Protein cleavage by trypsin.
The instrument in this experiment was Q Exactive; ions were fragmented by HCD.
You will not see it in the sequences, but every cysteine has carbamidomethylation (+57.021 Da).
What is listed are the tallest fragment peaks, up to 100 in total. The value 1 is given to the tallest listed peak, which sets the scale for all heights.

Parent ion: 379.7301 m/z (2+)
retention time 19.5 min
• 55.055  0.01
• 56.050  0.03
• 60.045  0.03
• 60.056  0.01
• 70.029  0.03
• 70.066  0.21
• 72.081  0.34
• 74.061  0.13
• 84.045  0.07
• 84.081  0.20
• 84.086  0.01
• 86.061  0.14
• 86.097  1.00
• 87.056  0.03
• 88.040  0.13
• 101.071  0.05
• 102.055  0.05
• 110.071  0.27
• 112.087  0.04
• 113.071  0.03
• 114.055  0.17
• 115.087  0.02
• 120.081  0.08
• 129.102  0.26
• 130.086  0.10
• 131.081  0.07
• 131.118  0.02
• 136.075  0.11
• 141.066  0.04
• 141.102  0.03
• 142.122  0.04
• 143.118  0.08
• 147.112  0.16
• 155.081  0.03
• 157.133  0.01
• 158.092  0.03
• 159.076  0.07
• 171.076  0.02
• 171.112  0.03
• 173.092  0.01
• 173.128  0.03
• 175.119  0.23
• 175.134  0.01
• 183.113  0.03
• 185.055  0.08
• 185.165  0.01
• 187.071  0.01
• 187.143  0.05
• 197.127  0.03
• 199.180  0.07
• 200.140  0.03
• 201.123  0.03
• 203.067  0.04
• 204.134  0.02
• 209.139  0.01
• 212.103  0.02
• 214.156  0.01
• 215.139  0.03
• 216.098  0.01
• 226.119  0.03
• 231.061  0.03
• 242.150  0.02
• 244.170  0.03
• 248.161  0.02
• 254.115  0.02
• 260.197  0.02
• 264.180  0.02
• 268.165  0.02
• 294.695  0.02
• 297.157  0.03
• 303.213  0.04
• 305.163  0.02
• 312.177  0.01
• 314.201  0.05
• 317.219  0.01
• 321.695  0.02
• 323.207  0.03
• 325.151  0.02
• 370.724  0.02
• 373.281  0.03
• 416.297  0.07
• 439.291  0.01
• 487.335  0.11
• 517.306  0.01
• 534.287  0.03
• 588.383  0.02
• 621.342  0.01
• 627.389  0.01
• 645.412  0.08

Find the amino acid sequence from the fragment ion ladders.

The precursor at m/z 379.7301 with charge 2+ has a neutral mass of 757.446 Da.

y ladder (C-terminus first), start = water + proton (19.018):
y1 175.119: +156.101 = R
y2 303.213: +128.094 = K
y3 416.297: +113.084 = L/I
y4 487.335: +71.038 = A
y5 588.383: +101.048 = T
y6 645.412: +57.029 = G
The last y ion falls 113.04 short of MH+, which corresponds to A with the terminal +42.01

For the b series, read from the N-terminus and start from a proton (1.007):
b1 114.055: +113.048 = A with the terminal +42.01
b2 171.076: +57.021 = G

We match the spectrum to [Acetyl]-AGTALKR, calculated mass 757.445 Da. Telling L from I takes more than these masses.

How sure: very strong, 99%
Peaks accounted for: imm(T) (74.061), imm(K-NH3) (84.081), a1 (86.061), imm(L/I) (86.097), imm(R-NH3) (112.087), b1 (114.055), y1-NH3 (158.092), b2 (171.076), y1 (175.119), y4^2 (244.170), b3-H2O (254.115), y5^2 (294.695), y2 (303.213), y6-H2O^2 (314.201), y6^2 (323.207), b4-H2O (325.151), prec-H2O^2 (370.724), y3 (416.297), y4 (487.335), y5 (588.383), y6-H2O (627.389), y6 (645.412)